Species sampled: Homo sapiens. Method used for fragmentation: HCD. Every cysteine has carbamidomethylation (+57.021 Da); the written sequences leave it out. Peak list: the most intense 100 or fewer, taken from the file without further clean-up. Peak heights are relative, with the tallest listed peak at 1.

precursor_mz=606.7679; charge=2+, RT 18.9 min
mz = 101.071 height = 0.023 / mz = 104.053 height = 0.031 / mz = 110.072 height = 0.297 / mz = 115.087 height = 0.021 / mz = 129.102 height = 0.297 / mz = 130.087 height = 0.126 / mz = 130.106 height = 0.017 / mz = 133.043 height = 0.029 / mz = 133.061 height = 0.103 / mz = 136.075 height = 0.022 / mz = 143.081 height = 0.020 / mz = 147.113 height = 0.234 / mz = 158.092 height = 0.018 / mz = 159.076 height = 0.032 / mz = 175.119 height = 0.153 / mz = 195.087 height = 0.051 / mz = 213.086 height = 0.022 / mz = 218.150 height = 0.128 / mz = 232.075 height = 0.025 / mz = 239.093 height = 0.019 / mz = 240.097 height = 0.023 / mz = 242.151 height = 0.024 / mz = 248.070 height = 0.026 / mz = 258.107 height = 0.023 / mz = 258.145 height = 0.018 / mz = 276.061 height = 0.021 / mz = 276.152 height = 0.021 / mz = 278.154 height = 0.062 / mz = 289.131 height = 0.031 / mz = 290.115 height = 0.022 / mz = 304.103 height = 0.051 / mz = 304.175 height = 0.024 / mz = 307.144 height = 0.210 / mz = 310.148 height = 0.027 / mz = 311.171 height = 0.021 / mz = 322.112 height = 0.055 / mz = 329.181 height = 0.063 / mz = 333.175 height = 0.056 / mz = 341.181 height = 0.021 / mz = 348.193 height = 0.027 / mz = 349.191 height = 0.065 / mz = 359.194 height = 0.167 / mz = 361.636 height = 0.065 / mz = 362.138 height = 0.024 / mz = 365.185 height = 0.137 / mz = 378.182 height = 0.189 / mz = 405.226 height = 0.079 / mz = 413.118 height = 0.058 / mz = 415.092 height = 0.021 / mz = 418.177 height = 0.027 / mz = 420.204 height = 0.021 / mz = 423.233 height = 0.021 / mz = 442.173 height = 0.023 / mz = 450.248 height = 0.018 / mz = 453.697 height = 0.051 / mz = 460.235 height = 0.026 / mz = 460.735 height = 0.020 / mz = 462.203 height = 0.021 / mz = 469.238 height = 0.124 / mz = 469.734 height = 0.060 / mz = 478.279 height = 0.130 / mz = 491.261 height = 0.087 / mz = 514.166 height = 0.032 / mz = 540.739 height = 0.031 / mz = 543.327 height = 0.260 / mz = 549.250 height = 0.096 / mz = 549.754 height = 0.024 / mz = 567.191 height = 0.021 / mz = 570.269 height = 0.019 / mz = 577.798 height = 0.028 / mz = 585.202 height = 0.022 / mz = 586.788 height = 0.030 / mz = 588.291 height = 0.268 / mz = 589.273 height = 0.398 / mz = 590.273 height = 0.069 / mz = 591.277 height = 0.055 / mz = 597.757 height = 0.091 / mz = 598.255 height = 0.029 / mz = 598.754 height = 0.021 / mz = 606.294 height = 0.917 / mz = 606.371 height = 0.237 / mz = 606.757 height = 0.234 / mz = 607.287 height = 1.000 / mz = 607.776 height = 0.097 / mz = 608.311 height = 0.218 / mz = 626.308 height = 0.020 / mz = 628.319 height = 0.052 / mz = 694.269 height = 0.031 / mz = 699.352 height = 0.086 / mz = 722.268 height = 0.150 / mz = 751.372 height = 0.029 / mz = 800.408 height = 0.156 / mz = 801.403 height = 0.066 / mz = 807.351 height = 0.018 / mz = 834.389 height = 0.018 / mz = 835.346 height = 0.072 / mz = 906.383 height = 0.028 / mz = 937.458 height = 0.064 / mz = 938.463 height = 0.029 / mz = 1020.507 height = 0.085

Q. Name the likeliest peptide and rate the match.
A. DCHTAHIACK
Probability: 0.99
Next best: n/a

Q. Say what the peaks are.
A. 110.072 (H immonium), 129.102 (y(1)-H2O), 147.113 (y(1)), 307.144 (y(2)), 378.182 (y(3)), 800.408 (y(7)), 722.268 (b(6)), 130.087 (y(1)-NH3), 469.238 (y(8)^2), 549.250 (y(9)^2), 597.757 (p-H2O^2), 491.261 (y(4)), 699.352 (y(6)), 835.346 (b(7)), 361.636 (b(6)^2), 937.458 (y(8)), 413.118 (b(3)), 628.319 (y(5)), 453.697 (b(8)^2), 514.166 (b(4)), 540.739 (y(9)-NH3^2), 694.269 (a(6)), 289.131 (y(2)-H2O), 133.043 (C(cam) immonium), 938.463 (y(8)+i), 598.255 (p-H2O^2+i), 906.383 (b(8)), 418.177 (b(7)^2), 310.148 (int(HTA)), 460.235 (y(8)-H2O^2), 248.070 (a(2)), 549.754 (y(9)^2+i), 362.138 (b(6)^2+i), 585.202 (b(5)), 290.115 (y(2)-NH3), 567.191 (b(5)-H2O), 598.754 (p-H2O^2+2i), 423.233 (int(TAHI)), 276.061 (b(2)), 460.735 (y(8)-H2O^2+i), 807.351 (a(7)), 130.106 (y(1)-H2O+i)

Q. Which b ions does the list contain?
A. b2, b3, b4, b5, b6, b7 and b8.